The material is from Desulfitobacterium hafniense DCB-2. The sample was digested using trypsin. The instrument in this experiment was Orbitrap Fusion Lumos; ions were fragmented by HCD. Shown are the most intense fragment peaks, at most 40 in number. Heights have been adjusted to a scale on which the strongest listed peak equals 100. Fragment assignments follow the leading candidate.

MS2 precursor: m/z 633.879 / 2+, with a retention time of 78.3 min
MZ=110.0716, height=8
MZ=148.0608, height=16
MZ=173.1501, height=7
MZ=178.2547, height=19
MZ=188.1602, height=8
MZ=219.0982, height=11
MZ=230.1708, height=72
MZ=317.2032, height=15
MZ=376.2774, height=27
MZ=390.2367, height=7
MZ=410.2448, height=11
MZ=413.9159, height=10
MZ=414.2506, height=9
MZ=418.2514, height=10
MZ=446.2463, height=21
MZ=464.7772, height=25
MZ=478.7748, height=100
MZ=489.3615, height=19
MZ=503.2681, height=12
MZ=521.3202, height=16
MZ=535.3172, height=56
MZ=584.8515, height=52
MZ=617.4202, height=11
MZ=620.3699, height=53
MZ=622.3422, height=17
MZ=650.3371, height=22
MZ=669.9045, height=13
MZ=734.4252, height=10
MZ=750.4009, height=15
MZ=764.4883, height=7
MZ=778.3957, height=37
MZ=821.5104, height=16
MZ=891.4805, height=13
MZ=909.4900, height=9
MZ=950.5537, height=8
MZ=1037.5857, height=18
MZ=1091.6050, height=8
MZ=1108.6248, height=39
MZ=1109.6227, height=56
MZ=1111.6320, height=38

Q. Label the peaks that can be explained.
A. {"y(1)": 376.28, "y(2)": 489.36, "y(3)": 617.42, "y(4)": 764.49, "y(5)": 821.51, "y(6)": 950.55, "b(1)": 317.20, "b(2)": 446.25, "b(3)": 503.27, "b(4)": 650.34, "b(5)": 778.40, "b(6)": 891.48, "a(2)": 418.25, "a(4)": 622.34, "a(5)": 750.40, "tag ion": 230.17}

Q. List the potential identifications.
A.
1) [TMT6plex]-SEGFQLK[TMT6plex] (0.99)

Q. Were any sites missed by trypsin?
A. Zero missed sites.

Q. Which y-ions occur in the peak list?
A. y1, y2, y3, y4, y5 and y6.

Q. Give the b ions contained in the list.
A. b1, b2, b3, b4, b5 and b6.